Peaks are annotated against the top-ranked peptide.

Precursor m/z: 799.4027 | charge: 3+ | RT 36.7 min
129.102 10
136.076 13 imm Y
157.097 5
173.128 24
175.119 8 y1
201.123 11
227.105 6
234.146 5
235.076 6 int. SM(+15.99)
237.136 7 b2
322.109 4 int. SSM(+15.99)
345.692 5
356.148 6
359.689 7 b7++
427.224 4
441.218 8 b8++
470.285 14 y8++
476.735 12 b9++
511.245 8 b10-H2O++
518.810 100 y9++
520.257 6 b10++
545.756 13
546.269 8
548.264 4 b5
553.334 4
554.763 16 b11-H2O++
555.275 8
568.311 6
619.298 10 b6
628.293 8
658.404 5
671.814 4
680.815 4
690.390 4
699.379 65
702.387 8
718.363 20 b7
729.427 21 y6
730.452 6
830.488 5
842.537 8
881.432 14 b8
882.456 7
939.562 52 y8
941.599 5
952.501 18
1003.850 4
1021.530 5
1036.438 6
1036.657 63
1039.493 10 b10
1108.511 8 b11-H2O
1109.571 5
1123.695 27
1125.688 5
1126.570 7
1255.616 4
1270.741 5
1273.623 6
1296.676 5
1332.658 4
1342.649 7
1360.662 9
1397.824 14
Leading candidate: VHSHSAVYASSM(+15.99)SPPIAEQIIR
Match confidence: 0.99
Modifications: oxidation on M12; Calculated mass: 2395.1954 Da; Error: -3.8 ppm; Explained intensity: 44%; Bonds covered: 11 of 21; Protein match: Serine palmitoyltransferase 3 (SPTLC3, Q9NUV7); Species: Homo sapiens; Precursor neutral mass: 2395.186 Da; Order taken from the database: V1-H2, S3-S5, S11-S13, P15-I16, A17-I21

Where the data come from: Sample species: Homo sapiens. Proteins were proteolysed with trypsin. Fragmentation type: HCD.